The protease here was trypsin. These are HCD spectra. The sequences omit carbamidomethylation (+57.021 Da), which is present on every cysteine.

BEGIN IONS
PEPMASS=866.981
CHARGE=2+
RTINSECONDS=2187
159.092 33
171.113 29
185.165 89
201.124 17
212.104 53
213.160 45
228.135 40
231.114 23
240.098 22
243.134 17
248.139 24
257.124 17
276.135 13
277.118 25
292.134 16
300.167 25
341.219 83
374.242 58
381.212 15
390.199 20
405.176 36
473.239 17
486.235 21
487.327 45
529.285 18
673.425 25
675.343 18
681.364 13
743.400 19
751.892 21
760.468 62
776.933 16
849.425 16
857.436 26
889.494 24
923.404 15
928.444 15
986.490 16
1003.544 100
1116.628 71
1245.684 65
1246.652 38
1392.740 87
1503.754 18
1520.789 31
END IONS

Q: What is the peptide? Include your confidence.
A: {"IVQFELNESSVINLK": "firm"}

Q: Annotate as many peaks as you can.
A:
- 185.165: a2
- 213.160: b2
- 228.135: int(VQ)
- 243.134: int(EL)
- 248.139: int(QF-CO)
- 276.135: int(QF)
- 277.118: int(FE)
- 341.219: b3
- 374.242: y3
- 405.176: int(QFE)
- 487.327: y4
- 673.425: y6
- 751.892: y13-H2O²⁺
- 760.468: y7
- 889.494: y8
- 1003.544: y9
- 1116.628: y10
- 1245.684: y11
- 1246.652: b11
- 1392.740: y12
- 1503.754: y13-NH3
- 1520.789: y13

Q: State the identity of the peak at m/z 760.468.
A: m/z 760.468 corresponds to y7, i.e. the last 7 residues (SSVINLK), charge 1+.